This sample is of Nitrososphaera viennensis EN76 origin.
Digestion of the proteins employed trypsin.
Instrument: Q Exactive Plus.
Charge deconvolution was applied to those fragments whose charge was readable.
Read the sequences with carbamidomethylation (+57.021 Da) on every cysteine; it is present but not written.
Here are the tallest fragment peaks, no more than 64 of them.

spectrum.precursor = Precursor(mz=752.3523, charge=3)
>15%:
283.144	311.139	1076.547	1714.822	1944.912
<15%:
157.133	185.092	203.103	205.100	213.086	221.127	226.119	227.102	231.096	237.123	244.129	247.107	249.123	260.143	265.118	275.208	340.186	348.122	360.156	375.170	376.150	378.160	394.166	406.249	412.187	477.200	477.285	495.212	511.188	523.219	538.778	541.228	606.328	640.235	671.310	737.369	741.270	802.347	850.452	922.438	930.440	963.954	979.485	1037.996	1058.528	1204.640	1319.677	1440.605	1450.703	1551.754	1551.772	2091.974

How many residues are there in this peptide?
18 amino acid residues.

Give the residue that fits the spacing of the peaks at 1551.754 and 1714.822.
The two peaks differ by 163.068; this matches tyrosine (Y), residue mass 163.063.

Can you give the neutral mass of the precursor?
2254.035 Da, from (m/z − 1.00728) × 3.

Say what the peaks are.
275.208: y2 +KK
406.249: y3 +M
477.285: y4 +A
606.328: y5 +E
737.369: y6 +M
850.452: y7 +L
979.485: y8 +E
1076.547: y9 +P
538.778: y9++
1204.640: y10 +K
1319.677: y11 +D
1450.703: y12 +M
1551.754: y13 +T
1714.822: y14 +Y
922.438: y15++ +E
1944.912: y16 +T
2091.974: y17 +F
311.139: b2 +YF
412.187: b3 +T
541.228: b4 +E
1058.528: y9-H2O
963.954: y16-H2O++
523.219: b4-H2O
283.144: a2
203.103: int TE-CO
213.086: int TE-H2O
221.127: int FT-CO
227.102: int PE
231.096: int TE
237.123: int YT-CO
244.129: int DK
247.107: int YT-H2O
249.123: int FT
260.143: int MK
265.118: int YT
340.186: int PEL
348.122: int TMD
375.170: int MDK
495.212: int TEYT
511.188: int YTMD
671.310: int PELMEA

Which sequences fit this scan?
YFTEYTMDKPELMEAMKK
Chance of being right: 99%

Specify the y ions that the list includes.
y2, y3, y4, y5, y6, y7, y8, y9, y10, y11, y12, y13, y14, y15, y16 and y17.

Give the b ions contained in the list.
b2, b3 and b4.

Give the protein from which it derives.
Luciferase-like monooxygenase family protein (NVIE_015060, A0A060HKE5), residues 276 to 293.

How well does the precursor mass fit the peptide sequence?
That is an error of -0.4 ppm, since the calculated m/z is 752.3526.